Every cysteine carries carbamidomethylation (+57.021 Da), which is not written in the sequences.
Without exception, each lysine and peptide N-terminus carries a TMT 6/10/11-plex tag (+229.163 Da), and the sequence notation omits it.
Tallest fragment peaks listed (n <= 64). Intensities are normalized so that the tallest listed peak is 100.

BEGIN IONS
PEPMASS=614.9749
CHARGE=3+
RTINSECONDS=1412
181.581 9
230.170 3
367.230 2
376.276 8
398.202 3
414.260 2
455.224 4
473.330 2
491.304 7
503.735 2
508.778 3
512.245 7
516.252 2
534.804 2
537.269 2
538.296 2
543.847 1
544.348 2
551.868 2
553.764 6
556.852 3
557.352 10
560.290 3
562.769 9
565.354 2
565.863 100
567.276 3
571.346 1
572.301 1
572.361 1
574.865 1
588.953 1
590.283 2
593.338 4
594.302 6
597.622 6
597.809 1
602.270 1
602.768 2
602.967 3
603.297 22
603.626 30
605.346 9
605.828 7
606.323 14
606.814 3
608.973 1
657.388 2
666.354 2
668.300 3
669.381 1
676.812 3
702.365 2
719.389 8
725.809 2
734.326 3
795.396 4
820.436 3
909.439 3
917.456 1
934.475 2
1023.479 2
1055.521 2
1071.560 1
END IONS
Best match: HGNQENNTNNDK
Probability correct: 99%
Modified residues: only the fixed ones
Explained intensity: 29%
Cleavages seen: 10 of 11
Protein: Uncharacterized protein (PF3D7_1105300, Q8IIU9)
Protein positions: 156-167
Species: Plasmodium falciparum
Residues whose order the peaks leave open: G2-N3
Identified fragments: y1 at 376.28 | y2 at 491.30 | y3 at 605.35 | y4 at 719.39 | y5 at 820.44 | y6 at 934.48 | b1 at 367.23 | b3 at 538.30 | b4 at 666.35 | b5 at 795.40 | b5^2+ at 398.20 | b6 at 909.44 | b6^2+ at 455.22 | b7 at 1023.48 | b7^2+ at 512.25 | b8^2+ at 562.77 | b10^2+ at 676.81 | b11^2+ at 734.33 | y4-17 at 702.37 | y6-17 at 917.46 | y7-17^2+ at 516.25 | b7-17^2+ at 503.74 | b8-18^2+ at 553.76 | b10-17^2+ at 668.30 | b11-17^2+ at 725.81 | precursor-18^3+ at 608.97 | whole tag at 230.17

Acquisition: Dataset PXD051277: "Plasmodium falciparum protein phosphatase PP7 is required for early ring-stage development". Species of origin: Plasmodium falciparum 3D7. The sample: strain: 3D7 DiCre PP7-HA:loxP; material: schizonts (saponin-lysed parasite pellet); medium: RPMI 1640 with Albumax II in human erythrocytes; extract: SMOAC phosphopeptide enrichment, basic reversed-phase fractionation; tmt channels: vehicle (DMSO) vs rapamycin-induced PP7 disruption, 5 each; fraction: fraction 4. Proteolytic enzyme: trypsin. Acquired on Orbitrap Eclipse with CID.